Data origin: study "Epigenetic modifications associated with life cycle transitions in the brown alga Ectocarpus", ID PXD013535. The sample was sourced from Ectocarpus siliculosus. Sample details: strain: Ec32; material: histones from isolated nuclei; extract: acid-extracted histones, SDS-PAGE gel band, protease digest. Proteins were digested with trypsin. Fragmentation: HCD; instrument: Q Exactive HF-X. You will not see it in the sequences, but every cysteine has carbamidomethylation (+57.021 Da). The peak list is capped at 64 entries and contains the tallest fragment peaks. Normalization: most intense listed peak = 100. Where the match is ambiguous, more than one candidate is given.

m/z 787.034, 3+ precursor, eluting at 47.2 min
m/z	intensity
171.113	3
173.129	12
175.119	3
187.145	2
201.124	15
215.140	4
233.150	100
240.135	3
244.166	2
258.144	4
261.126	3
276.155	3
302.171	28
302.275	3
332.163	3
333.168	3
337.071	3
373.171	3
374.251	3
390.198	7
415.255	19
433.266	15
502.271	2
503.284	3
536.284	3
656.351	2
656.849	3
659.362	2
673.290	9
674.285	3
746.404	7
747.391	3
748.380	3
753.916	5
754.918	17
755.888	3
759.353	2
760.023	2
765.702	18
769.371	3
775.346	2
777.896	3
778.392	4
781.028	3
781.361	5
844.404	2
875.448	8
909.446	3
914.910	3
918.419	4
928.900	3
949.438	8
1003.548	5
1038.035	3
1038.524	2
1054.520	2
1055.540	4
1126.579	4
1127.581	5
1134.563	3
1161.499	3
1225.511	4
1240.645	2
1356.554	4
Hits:
- TREGNDLYM[Oxidation]EMKESGVINEK [probable]
Formula: C97H159N27O37S2
Matched intensity: 24%
Bonds covered: 10 of 19
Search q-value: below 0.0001
Organism: Ectocarpus siliculosus
Observed mass: 2358.080 Da
Stretches of unproven order: T1-D6, L7-Y8, M9-E10, G15-V16, E19-K20
Peak identities:
171.113	3	unassigned
173.129	12	unassigned
175.119	3	unassigned
187.145	2	unassigned
201.124	15	unassigned
215.140	4	unassigned
233.150	100	unassigned
240.135	3	unassigned
244.166	2	unassigned
258.144	4	y2-H2O
261.126	3	unassigned
276.155	3	y2
302.171	28	unassigned
302.275	3	unassigned
332.163	3	unassigned
333.168	3	unassigned
337.071	3	unassigned
373.171	3	y3-NH3
374.251	3	unassigned
390.198	7	y3
415.255	19	unassigned
433.266	15	unassigned
502.271	2	y9++
503.284	3	y4
536.284	3	unassigned
656.351	2	unassigned
656.849	3	unassigned
659.362	2	y6
673.290	9	b6
674.285	3	unassigned
746.404	7	y7
747.391	3	unassigned
748.380	3	unassigned
753.916	5	unassigned
754.918	17	unassigned
755.888	3	unassigned
759.353	2	unassigned
760.023	2	unassigned
765.702	18	precursor-CH4SO+++
769.371	3	unassigned
775.346	2	unassigned
777.896	3	unassigned
778.392	4	unassigned
781.028	3	precursor-H2O+++
781.361	5	precursor-NH3+++
844.404	2	unassigned
875.448	8	y8
909.446	3	unassigned
914.910	3	unassigned
918.419	4	unassigned
928.900	3	b16++
949.438	8	b8
1003.548	5	y9
1038.035	3	unassigned
1038.524	2	unassigned
1054.520	2	unassigned
1055.540	4	unassigned
1126.579	4	unassigned
1127.581	5	unassigned
1134.563	3	y10
1161.499	3	unassigned
1225.511	4	b10
1240.645	2	unassigned
1356.554	4	b11